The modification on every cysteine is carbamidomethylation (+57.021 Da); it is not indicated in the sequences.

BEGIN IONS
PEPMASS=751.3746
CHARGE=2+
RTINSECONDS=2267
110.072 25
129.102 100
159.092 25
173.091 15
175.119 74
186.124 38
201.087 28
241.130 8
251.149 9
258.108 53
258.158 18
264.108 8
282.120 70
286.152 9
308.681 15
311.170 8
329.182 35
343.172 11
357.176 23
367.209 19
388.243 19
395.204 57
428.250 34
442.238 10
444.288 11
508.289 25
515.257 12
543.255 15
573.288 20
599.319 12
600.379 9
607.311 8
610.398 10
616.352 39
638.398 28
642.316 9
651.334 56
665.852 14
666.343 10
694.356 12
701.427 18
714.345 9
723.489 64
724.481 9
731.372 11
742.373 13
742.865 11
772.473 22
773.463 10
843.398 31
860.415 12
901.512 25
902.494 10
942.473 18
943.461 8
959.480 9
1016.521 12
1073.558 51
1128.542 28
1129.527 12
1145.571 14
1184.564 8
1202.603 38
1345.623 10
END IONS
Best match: AEGVWVEDVEGRR (confident)
Modifications: none; Precursor mass error: +1.7 ppm; Intensity explained: 42%; Bonds covered: 9 of 12; From protein: ornithine aminotransferase (rocD, A0ABY6IER2); Species: Streptomyces peucetius; Residues the ladder does not order: A1-E2, V9-E10, G11-R12
Identified fragments: 175.119: y1; 388.243: y3; 616.352: y5; 731.372: y6; 860.415: y7; 959.480: y8; 1145.571: y9; 573.288: y9^2+; 651.334: y11^2+; 201.087: b2; 258.108: b3; 357.176: b4; 543.255: b5; 642.316: b6; 599.319: y5-17; 714.345: y6-17; 843.398: y7-17; 942.473: y8-17; 1128.542: y9-17; 173.091: a2; 329.182: a4; 515.257: a5; 742.373: p-18^2+; 742.865: p-17^2+; 343.172: int(EGR); 442.238: int(VEGR); 159.092: imm. W

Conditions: Origin (species): Streptomyces peucetius subsp. caesius. The industrial Streptomyces peucetius strain G001 was engineered with aclarubicin and rhodomycin pathway genes and a dnrS deletion to produce N,N-dimethylated anthracyclines. Label-free quantitative proteomics of the engineered strain MAG304, grown in E1 medium and harvested after 2, 3 or 4 days, was used to check whether the P450 DoxA is abundant enough. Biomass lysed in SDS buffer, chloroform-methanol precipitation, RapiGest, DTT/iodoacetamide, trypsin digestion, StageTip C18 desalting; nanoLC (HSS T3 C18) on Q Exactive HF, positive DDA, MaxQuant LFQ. Proteolytic enzyme: trypsin. Spectra were recorded on Q Exactive HF using HCD fragmentation.